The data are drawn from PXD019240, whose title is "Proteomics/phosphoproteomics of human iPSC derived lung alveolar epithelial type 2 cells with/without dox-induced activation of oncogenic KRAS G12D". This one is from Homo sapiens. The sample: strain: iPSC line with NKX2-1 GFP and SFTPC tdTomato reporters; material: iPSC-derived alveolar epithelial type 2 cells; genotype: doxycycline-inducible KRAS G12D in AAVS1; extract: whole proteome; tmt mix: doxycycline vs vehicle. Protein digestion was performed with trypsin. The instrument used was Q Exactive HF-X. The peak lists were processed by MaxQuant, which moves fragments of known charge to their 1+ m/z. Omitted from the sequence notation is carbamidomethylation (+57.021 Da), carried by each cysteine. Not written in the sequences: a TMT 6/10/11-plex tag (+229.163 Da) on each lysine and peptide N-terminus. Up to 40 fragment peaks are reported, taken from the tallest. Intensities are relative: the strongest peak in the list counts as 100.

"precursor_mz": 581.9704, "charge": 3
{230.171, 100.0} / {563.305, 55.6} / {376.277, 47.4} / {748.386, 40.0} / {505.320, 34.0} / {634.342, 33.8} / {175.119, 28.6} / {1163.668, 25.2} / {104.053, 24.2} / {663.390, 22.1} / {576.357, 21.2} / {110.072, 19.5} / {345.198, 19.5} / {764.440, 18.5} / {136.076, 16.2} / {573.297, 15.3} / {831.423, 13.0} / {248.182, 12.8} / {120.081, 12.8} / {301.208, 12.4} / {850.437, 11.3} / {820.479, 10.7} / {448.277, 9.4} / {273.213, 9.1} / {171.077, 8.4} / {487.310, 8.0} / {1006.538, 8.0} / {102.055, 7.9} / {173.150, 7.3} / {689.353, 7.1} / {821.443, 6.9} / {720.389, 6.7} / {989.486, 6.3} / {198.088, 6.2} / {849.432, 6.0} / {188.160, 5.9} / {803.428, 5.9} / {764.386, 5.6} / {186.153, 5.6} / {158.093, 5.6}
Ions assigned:
y1 +K 376.28
y2 +E 505.32
y3 +A 576.36
y4 +S 663.39
y5 +T 764.44
b1 +A 301.21
b2 +F 448.28
b3 +D 563.31
b4 +A 634.34
b5 +N 748.39
b6 +T 849.43
y2-H2O 487.31
b6-H2O 831.42
a1 273.21
a5 720.39
a6 821.44
immonium E 102.06
immonium M 104.05
immonium F 120.08
whole tag 230.17
Peptide matches:
#1 AFDANTMTSAEK	high
PTMs: only the fixed ones | Theoretical neutral mass: 1742.8915 Da | Backbone bonds with an ion: 11 of 11 | Taxon: Homo sapiens | Measured neutral mass: 1742.889 Da | Residues the ladder does not order: none